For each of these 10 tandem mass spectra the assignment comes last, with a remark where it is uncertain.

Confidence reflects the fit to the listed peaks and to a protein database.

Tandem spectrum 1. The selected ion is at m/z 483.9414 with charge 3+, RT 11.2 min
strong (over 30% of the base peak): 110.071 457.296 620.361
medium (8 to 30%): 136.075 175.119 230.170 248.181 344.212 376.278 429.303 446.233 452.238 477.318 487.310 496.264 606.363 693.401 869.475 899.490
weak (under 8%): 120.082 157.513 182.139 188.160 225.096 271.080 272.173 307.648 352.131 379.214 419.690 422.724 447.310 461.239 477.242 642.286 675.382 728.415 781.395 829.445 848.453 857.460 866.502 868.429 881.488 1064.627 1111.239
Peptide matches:
* [+229.1629]-NIYHSETK[+229.1629]: 99%
Mods: a TMT 6/10/11-plex tag on the N-terminus and a TMT 6/10/11-plex tag on K8
Formula: C59[13C]8H106N14[15N]2O19
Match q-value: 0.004
Fragment ions: 376.28 (y1), 477.32 (y2), 606.36 (y3), 693.40 (y4), 344.21 (b1), 457.30 (b2), 620.36 (b3), 379.21 (b4(2+)), 422.72 (b5(2+)), 675.38 (y4-H2O), 429.30 (a2), 225.10 (HS internal), 110.07 (immonium H), 136.08 (immonium Y), 230.17 (whole tag)

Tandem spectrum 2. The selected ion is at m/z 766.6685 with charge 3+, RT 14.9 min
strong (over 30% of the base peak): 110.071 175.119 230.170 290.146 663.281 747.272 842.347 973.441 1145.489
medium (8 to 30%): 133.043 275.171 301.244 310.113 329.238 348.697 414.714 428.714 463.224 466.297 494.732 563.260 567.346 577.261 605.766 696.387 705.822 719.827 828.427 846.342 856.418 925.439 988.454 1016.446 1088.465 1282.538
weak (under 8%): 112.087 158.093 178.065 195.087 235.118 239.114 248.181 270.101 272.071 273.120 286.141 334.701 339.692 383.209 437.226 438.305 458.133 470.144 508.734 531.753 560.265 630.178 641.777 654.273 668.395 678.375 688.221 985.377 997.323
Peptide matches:
* [+229.1629]-VHTEC[+57.0215]C[+57.0215]HGDLLEC[+57.0215]AD[-18.0106]DR: 45%
* [+229.1629]-VHTEC[+57.0215]C[+57.0215]HGDLLE[-18.0106]C[+57.0215]ADDR: 45%
Fragment ions, taking the likeliest candidate: 175.12 (y1), 290.15 (y2), 747.27 (y6), 973.44 (y8), 1088.47 (y9), 1145.49 (y10), 1282.54 (y11), 641.78 (y11(2+)), 985.38 (y16(2+)), 329.24 (b1), 466.30 (b2), 567.35 (b3), 696.39 (b4), 348.70 (b4(2+)), 856.42 (b5), 428.71 (b5(2+)), 1016.45 (b6), 577.26 (b7(2+)), 605.77 (b8(2+)), 663.28 (b9(2+)), 719.83 (b10(2+)), 158.09 (y1-NH3), 273.12 (y2-NH3), 842.35 (y7-H2O), 275.17 (b3-H2O(2+)), 678.38 (b4-H2O), 339.69 (b4-H2O(2+)), 654.27 (b9-H2O(2+)), 301.24 (a1), 438.31 (a2), 668.40 (a4), 828.43 (a5), 988.45 (a6), 195.09 (HG internal), 239.11 (HT internal), 286.14 (GDL internal), 310.11 (HGD internal), 458.13 (EC[+57.0215]AD[-18.0106] internal), 470.14 (C[+57.0215]HGD internal), 110.07 (immonium H), 112.09 (immonium R-NH3), 133.04 (immonium C(cam)), 230.17 (whole tag)

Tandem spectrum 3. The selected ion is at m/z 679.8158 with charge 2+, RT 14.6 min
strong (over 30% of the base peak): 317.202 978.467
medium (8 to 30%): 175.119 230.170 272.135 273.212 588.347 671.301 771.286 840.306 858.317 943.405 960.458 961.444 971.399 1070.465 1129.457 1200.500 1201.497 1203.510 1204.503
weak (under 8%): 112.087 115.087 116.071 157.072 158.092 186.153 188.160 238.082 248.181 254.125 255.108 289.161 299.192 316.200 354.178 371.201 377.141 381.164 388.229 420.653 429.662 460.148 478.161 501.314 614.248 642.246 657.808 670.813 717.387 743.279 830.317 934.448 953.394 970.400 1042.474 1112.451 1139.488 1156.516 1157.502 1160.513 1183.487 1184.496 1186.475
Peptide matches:
* [+229.1629]-C[+47.9847]C[+57.0215]TESLVNR: 90%
Mods: a TMT 6/10/11-plex tag on the N-terminus, trioxidation on C1 and carbamidomethylation on C2
Formula: C49[13C]4H92N15[15N]O21S2
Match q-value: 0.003
Fragment ions: 175.12 (y1), 289.16 (y2), 388.23 (y3), 501.31 (y4), 588.35 (y5), 717.39 (y6), 978.47 (y8), 381.16 (b1), 642.25 (b3), 771.29 (b4), 858.32 (b5), 971.40 (b6), 1070.47 (b7), 158.09 (y1-NH3), 272.14 (y2-NH3), 371.20 (y3-NH3), 960.46 (y8-H2O), 961.44 (y8-NH3), 840.31 (b5-H2O), 953.39 (b6-H2O), 614.25 (a3), 830.32 (a5), 943.41 (a6), 1042.47 (a7), 670.81 (p-H2O(2+)), 671.30 (p-NH3(2+)), 478.16 (C[+57.0215]TES internal), 112.09 (immonium R-NH3), 230.17 (whole tag)

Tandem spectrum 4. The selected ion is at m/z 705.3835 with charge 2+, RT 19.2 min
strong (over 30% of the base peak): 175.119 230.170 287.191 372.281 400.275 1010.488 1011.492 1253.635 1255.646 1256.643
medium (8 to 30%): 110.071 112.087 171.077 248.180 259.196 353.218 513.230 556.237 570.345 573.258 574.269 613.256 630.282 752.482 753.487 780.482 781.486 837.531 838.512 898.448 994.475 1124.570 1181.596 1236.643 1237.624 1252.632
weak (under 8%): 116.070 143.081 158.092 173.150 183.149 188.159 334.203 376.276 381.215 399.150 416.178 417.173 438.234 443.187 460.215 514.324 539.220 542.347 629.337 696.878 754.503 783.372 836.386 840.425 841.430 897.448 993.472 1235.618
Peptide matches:
* [+229.1629]-GLP[+15.9949]GPLGP[+15.9949]P[+15.9949]GDR: 75%
Fragment ions: 175.12 (y1), 460.22 (y4), 573.26 (y5), 630.28 (y6), 840.43 (y8), 897.45 (y9), 1010.49 (y10), 287.19 (b1), 400.28 (b2), 570.35 (b4), 780.48 (b6), 158.09 (y1-NH3), 443.19 (y4-NH3), 556.24 (y5-NH3), 613.26 (y6-NH3), 259.20 (a1), 372.28 (a2), 542.35 (a4), 752.48 (a6), 381.22 (LP[+15.9949]GP internal), 399.15 (P[+15.9949]P[+15.9949]GD internal), 438.23 (P[+15.9949]GPLG internal), 112.09 (immonium R-NH3), 230.17 (whole tag)

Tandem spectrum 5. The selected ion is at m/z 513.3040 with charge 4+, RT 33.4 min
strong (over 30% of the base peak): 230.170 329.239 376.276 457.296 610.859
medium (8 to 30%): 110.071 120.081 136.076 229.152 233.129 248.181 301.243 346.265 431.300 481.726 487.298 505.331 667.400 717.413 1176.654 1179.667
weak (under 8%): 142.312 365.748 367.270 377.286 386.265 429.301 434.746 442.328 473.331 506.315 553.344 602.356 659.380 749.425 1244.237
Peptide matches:
* [+229.1629]-VQPYLDD[-18.0106]FQK[+229.1629]K[+229.1629]: 80%
* [+229.1629]-VQPYLD[-18.0106]DFQK[+229.1629]K[+229.1629]: 5%
Fragment ions, taking the likeliest candidate: 376.28 (y1), 367.27 (y2(2+)), 431.30 (y3(2+)), 553.34 (y5(2+)), 610.86 (y6(2+)), 667.40 (y7(2+)), 329.24 (b1), 457.30 (b2), 717.41 (b4), 301.24 (a1), 429.30 (a2), 120.08 (immonium F), 136.08 (immonium Y), 230.17 (whole tag)

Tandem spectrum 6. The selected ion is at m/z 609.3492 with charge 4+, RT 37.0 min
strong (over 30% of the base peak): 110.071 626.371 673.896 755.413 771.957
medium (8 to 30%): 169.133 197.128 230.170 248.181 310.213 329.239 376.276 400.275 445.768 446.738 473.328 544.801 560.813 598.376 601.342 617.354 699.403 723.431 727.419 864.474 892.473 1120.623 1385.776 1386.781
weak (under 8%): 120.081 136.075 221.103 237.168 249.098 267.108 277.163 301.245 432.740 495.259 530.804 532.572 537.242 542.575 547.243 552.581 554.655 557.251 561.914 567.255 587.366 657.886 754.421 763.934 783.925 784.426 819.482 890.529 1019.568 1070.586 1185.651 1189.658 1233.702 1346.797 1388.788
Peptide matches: not identified

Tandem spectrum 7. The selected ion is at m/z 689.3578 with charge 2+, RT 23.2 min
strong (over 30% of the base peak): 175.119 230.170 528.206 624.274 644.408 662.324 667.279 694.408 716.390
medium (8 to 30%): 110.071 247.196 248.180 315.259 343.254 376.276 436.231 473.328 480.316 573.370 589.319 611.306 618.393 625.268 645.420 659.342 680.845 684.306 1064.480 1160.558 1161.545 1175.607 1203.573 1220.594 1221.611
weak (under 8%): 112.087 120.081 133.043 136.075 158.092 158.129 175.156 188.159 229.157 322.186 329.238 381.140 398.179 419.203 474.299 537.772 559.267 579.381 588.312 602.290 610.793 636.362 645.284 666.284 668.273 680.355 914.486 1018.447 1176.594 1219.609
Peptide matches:
* [+229.1629]-LHVDPENFR, carrying a sodium ion in place of a proton (+21.982 Da) at an undetermined site: 90%
Fragment ions: 175.12 (y1), 322.19 (y2), 436.23 (y3), 662.32 (y5), 343.25 (b1), 480.32 (b2), 579.38 (b3), 716.39 (b4), 158.09 (y1-NH3), 419.20 (y3-NH3), 315.26 (a1), 680.36 (p-H2O(2+)), 680.85 (p-NH3(2+)), 110.07 (immonium H), 112.09 (immonium R-NH3), 120.08 (immonium F), 230.17 (whole tag)

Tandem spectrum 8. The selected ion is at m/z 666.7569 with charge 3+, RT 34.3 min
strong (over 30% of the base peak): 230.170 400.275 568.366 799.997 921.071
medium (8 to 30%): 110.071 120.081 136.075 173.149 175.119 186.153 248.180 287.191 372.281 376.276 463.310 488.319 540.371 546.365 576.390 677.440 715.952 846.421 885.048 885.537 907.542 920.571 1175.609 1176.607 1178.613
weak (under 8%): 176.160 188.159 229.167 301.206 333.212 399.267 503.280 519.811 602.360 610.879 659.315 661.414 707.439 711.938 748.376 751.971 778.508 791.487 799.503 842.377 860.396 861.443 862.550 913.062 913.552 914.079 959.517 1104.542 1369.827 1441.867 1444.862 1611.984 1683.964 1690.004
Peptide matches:
* [+229.1629]-GLPAPIE[+57.0215]K[+229.1629]TISK[+229.1629]: 75%
Fragment ions: 376.28 (y1), 463.31 (y2), 576.39 (y3), 677.44 (y4), 610.88 (y6(2+)), 715.95 (y8(2+)), 800.00 (y10(2+)), 287.19 (b1), 400.28 (b2), 568.37 (b4), 778.51 (b6), 661.41 (b8(2+)), 711.94 (b9(2+)), 707.44 (y8-NH3(2+)), 791.49 (y10-NH3(2+)), 372.28 (a2), 540.37 (a4), 230.17 (whole tag)

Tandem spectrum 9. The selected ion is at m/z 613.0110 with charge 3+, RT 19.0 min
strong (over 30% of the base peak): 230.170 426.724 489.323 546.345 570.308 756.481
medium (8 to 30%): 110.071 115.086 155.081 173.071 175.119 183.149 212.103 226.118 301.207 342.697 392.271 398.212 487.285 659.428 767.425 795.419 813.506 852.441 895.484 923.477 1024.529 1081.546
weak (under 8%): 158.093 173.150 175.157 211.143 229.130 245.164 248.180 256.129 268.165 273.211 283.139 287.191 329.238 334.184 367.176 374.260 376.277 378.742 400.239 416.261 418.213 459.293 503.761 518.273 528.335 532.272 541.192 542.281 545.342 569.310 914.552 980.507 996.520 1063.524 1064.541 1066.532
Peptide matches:
* [+229.1629]-GP[+15.9949]P[+15.9949]GPQGATGPLGP[+15.9949]K[+229.1629]: 75%
Fragment ions: 376.28 (y1), 489.32 (y2), 245.16 (y2(2+)), 546.35 (y3), 659.43 (y4), 756.48 (y5), 378.74 (y5(2+)), 813.51 (y6), 914.55 (y7), 287.19 (b1), 400.24 (b2), 570.31 (b4), 795.42 (b6), 852.44 (b7), 923.48 (b8), 1024.53 (b9), 1081.55 (b10), 528.34 (y3-H2O), 767.43 (a6), 895.48 (a8), 155.08 (GP internal), 183.15 (PL-CO internal), 211.14 (PL internal), 226.12 (PQ internal), 256.13 (TGP internal), 268.17 (GPL internal), 283.14 (GPQ internal), 230.17 (whole tag)

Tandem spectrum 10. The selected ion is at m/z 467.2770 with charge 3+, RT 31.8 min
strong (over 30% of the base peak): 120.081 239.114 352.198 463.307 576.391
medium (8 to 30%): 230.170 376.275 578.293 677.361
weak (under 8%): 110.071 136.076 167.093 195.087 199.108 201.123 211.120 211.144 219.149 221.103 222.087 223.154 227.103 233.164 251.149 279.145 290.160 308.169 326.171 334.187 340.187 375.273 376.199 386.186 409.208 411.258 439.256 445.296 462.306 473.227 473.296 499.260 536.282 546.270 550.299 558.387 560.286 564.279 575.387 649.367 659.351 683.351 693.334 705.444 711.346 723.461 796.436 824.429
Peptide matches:
* THLPEVFLSK[+229.1629]: 99%
Mods: a TMT 6/10/11-plex tag on K10
Formula: C63[13C]4H107N14[15N]O17
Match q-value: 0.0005
Fragment ions: 376.28 (y1), 463.31 (y2), 576.39 (y3), 723.46 (y4), 239.11 (b2), 352.20 (b3), 578.29 (b5), 677.36 (b6), 824.43 (b7), 445.30 (y2-H2O), 223.15 (y2-H2O(2+)), 705.44 (y4-H2O), 221.10 (b2-H2O), 334.19 (b3-H2O), 560.29 (b5-H2O), 659.35 (b6-H2O), 211.12 (a2), 550.30 (a5), 649.37 (a6), 796.44 (a7), 199.11 (PE-CO internal), 201.12 (LS internal), 211.14 (LP internal), 227.10 (PE internal), 251.15 (HL internal), 326.17 (PEV internal), 340.19 (LPE internal), 439.26 (LPEV internal), 110.07 (immonium H), 120.08 (immonium F), 230.17 (whole tag)

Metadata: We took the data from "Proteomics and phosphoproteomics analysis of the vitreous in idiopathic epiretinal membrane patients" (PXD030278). The sample comes from Homo sapiens. The sample: material: vitreous humor. The sample was digested using trypsin. The fragmentation method was HCD, and the measurements were made on Orbitrap Exploris 480.